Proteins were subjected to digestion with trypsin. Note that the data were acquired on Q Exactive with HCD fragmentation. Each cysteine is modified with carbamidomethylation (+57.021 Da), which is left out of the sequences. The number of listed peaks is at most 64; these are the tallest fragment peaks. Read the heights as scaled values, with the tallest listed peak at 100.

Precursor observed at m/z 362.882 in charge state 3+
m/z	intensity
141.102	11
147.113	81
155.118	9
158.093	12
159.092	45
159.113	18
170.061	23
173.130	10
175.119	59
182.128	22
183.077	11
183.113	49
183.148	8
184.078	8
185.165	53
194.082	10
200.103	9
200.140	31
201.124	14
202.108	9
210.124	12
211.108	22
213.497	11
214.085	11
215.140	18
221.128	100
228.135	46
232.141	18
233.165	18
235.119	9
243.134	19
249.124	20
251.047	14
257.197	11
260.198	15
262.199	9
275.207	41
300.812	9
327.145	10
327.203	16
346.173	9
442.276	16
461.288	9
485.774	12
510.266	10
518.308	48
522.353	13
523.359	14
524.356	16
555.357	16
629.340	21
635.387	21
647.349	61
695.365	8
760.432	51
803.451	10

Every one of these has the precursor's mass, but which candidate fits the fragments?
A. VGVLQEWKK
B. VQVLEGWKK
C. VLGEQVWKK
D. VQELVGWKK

B (VQVLEGWKK).

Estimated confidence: near certain
Assignments: y1 at 147.113; imm(W) at 159.092; a2 at 200.140; b2-H2O at 210.124; b2-NH3 at 211.108; b2 at 228.135; y2-H2O at 257.197; y2 at 275.207; b3 at 327.203; y3 at 461.288; y8-NH3++ at 485.774; y4 at 518.308; y5-H2O at 629.340; y5 at 647.349; y6 at 760.432